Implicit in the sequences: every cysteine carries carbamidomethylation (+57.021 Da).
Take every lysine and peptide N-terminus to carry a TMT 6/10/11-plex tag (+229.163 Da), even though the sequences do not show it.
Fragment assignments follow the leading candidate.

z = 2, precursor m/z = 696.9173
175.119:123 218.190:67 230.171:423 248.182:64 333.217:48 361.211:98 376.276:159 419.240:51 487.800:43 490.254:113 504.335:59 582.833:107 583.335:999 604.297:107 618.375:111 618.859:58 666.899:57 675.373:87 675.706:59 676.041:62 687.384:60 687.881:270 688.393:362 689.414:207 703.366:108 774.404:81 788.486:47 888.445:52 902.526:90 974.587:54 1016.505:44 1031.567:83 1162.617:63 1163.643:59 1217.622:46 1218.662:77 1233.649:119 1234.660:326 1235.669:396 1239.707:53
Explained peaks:
y1: 175.12
y3: 419.24
b4: 974.59
b4^2: 487.80
prec-17^2: 688.39
cleaved tag: 230.17
Interpretation: KQCVPFR
Confidence in the match: 85%
PTMs: only the fixed ones | Molecular formula: C57[13C]8H107N15[15N]2O14S | Share of listed intensity explained: 19% | Neutral mass: 1391.820 Da

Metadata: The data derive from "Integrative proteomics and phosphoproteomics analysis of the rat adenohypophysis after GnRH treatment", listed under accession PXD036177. The sample was obtained from Rattus norvegicus. Sample details: material: adenohypophysis; multiplexed conditions: negative control and GnRH (gonadorelin) treated. Digested with trypsin. Fragment spectra were generated by HCD and measured on Q Exactive HF.